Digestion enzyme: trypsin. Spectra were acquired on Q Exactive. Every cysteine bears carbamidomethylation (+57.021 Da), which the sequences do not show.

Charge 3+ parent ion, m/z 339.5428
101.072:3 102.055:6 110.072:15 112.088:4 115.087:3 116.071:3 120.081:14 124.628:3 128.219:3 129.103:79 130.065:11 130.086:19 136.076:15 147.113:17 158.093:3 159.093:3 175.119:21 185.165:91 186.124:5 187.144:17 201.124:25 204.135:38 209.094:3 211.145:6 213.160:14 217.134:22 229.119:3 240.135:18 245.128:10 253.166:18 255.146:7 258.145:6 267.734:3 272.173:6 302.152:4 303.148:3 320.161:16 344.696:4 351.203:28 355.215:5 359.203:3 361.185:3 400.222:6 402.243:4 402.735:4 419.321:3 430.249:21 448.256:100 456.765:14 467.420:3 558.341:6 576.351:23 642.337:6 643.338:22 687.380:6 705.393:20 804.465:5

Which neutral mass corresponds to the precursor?
1015.607 Da, calculated as (m/z − 1.00728) × 3.

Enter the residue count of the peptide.
Number of residues: 9.

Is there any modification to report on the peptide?
No.

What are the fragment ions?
{"102.06": "E immonium", "120.08": "F immonium", "129.10": "y1-18", "130.09": "y1-17", "147.11": "y1", "185.17": "a2", "186.12": "y2-18", "201.12": "internal-VE-28", "204.14": "y2", "213.16": "b2", "217.13": "internal-PF-28", "229.12": "internal-VE", "240.14": "internal-EK-18", "245.13": "internal-PF", "258.15": "internal-EK", "302.15": "internal-PFG", "351.20": "y3", "402.74": "y7(2+)", "430.25": "y4-18", "448.26": "y4", "576.35": "y5", "687.38": "y6-18", "705.39": "y6", "804.47": "y7"}

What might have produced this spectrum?
VIVEKPFGK
Chance of being right: 99%
Not ruled out: n/a

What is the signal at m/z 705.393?
The peak at m/z 705.393 is assigned to y6, which represents the last 6 residues (EKPFGK), charge 1+.

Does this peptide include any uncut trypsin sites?
The peptide contains none.

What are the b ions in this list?
b2.